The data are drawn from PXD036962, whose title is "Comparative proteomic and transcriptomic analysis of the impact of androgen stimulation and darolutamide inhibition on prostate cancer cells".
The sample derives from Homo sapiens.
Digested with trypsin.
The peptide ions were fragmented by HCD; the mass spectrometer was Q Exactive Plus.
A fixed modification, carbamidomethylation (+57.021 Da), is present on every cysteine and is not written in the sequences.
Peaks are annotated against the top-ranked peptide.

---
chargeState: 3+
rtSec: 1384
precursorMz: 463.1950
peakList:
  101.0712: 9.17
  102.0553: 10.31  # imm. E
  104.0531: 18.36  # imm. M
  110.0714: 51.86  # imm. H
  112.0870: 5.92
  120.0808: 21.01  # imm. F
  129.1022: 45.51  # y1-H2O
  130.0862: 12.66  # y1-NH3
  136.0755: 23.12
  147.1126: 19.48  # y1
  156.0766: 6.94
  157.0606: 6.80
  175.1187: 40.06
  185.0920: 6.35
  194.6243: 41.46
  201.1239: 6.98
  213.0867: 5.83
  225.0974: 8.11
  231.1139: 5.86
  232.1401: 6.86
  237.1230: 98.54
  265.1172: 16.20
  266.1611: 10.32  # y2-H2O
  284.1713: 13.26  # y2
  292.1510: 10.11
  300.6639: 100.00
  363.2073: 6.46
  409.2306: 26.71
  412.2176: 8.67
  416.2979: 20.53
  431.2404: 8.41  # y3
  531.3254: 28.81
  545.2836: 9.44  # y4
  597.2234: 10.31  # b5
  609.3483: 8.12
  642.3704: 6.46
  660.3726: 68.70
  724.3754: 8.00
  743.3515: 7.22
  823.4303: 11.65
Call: NSHEEMDNFHK, confident, 99%
PTMs: none
Elemental formula: C57H82N18O21S
Calculated monoisotopic mass: 1386.5623 Da
Error: +0.7 ppm
Intensity explained: 28%
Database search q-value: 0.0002
Protein: GRIP and coiled-coil domain-containing protein 2 (GCC2, Q8IWJ2)
Protein positions: 605-615
Observed mass: 1386.563 Da
Stretches of unproven order: N1-E5, M6-D7